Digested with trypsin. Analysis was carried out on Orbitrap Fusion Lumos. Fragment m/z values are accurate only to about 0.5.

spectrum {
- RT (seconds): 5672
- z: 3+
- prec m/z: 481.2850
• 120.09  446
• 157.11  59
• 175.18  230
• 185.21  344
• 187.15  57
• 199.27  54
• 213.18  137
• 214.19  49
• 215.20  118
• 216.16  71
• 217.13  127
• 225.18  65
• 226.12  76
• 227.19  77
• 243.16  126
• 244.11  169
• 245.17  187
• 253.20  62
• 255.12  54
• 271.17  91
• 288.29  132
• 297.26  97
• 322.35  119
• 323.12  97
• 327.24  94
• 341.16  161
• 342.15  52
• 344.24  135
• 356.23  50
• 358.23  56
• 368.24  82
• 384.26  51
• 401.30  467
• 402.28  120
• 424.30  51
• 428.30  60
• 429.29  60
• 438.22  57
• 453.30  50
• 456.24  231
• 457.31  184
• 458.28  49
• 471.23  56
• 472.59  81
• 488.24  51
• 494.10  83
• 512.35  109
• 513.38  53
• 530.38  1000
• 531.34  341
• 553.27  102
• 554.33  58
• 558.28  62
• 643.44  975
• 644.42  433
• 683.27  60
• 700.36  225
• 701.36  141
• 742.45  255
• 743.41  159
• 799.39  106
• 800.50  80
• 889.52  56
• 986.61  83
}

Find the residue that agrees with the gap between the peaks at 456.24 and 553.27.
A difference of 97.03 is observed; it matches proline (P), residue mass 97.05.

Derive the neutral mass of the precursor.
A neutral mass of 1440.833 Da follows from (m/z − 1.00728) × 3.

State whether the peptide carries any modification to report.
The answer is no.

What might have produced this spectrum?
1) LVNEPFVIELLR 99%

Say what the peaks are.
120.09	immonium F
157.11	y1-H2O
175.18	y1
185.21	a2
213.18	b2
271.17	y2-NH3
288.29	y2
322.35	y5^2
327.24	b3
384.26	y3-NH3
401.30	y3
402.28	y3 isotope
428.30	a4
438.22	b4-H2O
456.24	b4
494.10	y8^2
512.35	y4-H2O or b9-H2O^2
530.38	y4
531.34	y4 isotope
553.27	b5
558.28	y9^2
643.44	y5
644.42	y5 isotope
700.36	b6
742.45	y6
743.41	y6 isotope
799.39	b7
889.52	y7
986.61	y8

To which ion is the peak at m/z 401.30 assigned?
The peak at m/z 401.30 is y3: the last 3 residues (LLR), charge 1+.

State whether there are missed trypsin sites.
Zero.

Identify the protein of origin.
Uncharacterized protein (SPN3US_0028, G5DEC1), residues 263 to 274.